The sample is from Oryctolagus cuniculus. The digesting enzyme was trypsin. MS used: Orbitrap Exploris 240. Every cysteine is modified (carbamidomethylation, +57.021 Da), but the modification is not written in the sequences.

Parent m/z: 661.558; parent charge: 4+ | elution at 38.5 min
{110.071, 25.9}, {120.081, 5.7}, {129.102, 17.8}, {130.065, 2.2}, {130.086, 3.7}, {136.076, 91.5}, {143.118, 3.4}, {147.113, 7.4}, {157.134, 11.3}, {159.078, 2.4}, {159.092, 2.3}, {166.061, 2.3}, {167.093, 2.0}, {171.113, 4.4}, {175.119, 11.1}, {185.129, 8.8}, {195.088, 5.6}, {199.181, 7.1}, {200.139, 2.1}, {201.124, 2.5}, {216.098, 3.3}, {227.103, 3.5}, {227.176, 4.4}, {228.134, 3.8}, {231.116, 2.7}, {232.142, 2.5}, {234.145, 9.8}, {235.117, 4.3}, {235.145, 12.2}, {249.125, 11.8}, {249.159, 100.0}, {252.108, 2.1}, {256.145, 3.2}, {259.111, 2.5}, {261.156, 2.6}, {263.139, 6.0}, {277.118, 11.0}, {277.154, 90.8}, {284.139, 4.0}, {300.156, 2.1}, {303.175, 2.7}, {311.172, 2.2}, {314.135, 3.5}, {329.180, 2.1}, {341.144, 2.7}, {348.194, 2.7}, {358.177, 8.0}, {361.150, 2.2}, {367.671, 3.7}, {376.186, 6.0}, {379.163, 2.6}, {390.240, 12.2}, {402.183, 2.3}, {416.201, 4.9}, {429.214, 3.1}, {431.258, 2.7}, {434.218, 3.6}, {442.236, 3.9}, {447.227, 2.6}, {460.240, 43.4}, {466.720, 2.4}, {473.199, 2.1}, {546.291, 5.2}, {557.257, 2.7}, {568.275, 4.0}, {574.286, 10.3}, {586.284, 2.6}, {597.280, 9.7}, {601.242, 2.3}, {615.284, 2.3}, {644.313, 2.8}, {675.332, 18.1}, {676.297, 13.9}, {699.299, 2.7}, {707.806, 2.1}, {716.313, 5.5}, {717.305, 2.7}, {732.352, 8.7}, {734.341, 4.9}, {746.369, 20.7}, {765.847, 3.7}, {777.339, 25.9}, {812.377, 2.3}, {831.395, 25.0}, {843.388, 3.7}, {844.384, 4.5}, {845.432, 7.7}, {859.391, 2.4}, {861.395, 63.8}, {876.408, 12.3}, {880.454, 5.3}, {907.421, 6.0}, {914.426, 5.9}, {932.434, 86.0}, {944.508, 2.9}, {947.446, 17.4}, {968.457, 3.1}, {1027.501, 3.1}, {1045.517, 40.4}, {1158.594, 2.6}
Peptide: VYMGHGGKPWVSDFNHPHYMAGR [0.99]
Modified residues: none
Formula: C120H167N35O30S2
Intensity explained: 23%
Backbone bonds with an ion: 13 of 22
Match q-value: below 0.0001
From protein: Cytosolic non-specific dipeptidase (CNDP2, G1SKV7)
Location: 376-398
Protein's organism: Oryctolagus cuniculus
Neutral mass: 2642.203 Da
Order taken from the database: V1-Y2, M3-K8, P9-W10, S12-D13, F14-N15
Ions assigned: immonium Y = 136.076, immonium H = 110.071, y7 = 831.395, a2 = 235.145, y1 = 175.119, y5 = 597.280, b2 = 263.139, y15^2+ = 907.421, immonium F = 120.081, y12^2+ = 716.313, y7^2+ = 416.201, y6 = 734.341, y6^2+ = 367.671, y13^2+ = 765.847, y4 = 434.218, b6-H2O^2+ = 314.135, y8 = 968.457, y3 = 303.175, y6-NH3 = 717.305, y2 = 232.142, immonium W = 159.092, b8-H2O = 812.377, y10^2+ = 615.284, y12-NH3^2+ = 707.806, int. GHG = 252.108